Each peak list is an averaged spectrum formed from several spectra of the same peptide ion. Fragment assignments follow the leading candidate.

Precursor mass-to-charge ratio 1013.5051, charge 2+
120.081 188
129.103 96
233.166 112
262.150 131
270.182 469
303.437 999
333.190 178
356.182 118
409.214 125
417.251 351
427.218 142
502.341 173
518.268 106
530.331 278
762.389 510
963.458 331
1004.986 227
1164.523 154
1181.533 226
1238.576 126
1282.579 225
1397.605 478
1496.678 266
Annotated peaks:
y2 262.150
y3 333.190
y5 518.268
y7 762.389
y10 963.458
y11 1181.533
y12 1282.579
y13 1397.605
y14 1496.678
b3 270.182
b4 417.251
b5 530.331
a2 129.103
a5 502.341
p-NH3²⁺ 1004.986
F immonium 120.081
Sequences that fit: {"GVLFLVDTW[+31.9898]GGSPFNAASR": "99%"}
Formula: C92H136N24O28
Intensity explained: 70%
Cleavages seen: 11 of 18
Taxon: Escherichia coli
Order taken from the database: G1-L3, G10-S12, P13-F14, N15-A16, S18-R19

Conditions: The sample originates from Escherichia coli. Fragmentation mode: HCD.